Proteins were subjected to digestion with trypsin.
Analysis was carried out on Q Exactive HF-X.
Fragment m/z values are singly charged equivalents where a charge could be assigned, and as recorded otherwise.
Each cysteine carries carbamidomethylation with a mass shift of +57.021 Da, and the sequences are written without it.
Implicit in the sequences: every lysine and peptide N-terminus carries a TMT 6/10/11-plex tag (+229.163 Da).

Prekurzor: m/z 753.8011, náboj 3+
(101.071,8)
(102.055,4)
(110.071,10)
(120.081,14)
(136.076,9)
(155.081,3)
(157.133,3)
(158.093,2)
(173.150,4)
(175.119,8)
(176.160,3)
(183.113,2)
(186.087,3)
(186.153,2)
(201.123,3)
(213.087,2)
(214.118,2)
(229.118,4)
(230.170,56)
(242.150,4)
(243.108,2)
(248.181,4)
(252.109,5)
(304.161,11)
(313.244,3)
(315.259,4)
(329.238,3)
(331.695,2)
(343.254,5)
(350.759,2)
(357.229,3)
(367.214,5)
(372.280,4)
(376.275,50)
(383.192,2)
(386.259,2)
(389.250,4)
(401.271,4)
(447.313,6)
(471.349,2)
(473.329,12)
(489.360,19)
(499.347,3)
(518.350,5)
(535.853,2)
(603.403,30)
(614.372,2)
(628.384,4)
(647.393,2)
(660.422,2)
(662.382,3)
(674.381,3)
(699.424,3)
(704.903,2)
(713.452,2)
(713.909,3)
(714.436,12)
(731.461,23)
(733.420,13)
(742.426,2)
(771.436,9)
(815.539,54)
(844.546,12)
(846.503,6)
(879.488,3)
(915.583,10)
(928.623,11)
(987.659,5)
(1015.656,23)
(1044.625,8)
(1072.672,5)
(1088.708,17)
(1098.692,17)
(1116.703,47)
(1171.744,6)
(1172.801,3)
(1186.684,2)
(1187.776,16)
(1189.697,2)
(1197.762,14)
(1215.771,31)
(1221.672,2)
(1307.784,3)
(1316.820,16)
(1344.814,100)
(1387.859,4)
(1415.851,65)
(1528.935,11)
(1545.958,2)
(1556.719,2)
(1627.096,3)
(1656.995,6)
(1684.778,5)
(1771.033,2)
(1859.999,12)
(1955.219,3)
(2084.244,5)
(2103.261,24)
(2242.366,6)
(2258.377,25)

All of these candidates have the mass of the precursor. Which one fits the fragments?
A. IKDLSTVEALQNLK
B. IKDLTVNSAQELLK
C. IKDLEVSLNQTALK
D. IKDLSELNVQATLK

Choose A, IKDLSTVEALQNLK.

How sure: firm, 99%
What each peak is:
| m/z | ion |
|---|---|
| 101.071 | Q immonium |
| 102.055 | E immonium |
| 183.113 | int(LS-H2O) |
| 201.123 | int(LS) |
| 229.118 | int(DL) |
| 230.170 | intact tag |
| 242.150 | int(LQ) |
| 243.108 | int(QN) |
| 315.259 | a1 |
| 343.254 | b1 |
| 350.759 | b2++ |
| 376.275 | y1 |
| 471.349 | y2-H2O |
| 489.360 | y2 |
| 603.403 | y3 |
| 699.424 | b9-H2O++ |
| 713.452 | y4-H2O |
| 714.436 | y4-NH3 |
| 731.461 | y4 |
| 771.436 | y12-H2O++ |
| 815.539 | b3 |
| 844.546 | y5 |
| 915.583 | y6 |
| 928.623 | b4 |
| 987.659 | a5 |
| 1015.656 | b5 |
| 1044.625 | y7 |
| 1088.708 | a6 |
| 1098.692 | b6-H2O |
| 1116.703 | b6 |
| 1187.776 | a7 |
| 1197.762 | b7-H2O |
| 1215.771 | b7 |
| 1316.820 | a8 |
| 1344.814 | b8 |
| 1387.859 | a9 |
| 1415.851 | b9 |
| 1528.935 | b10 |
| 1656.995 | b11 |
| 1771.033 | b12 |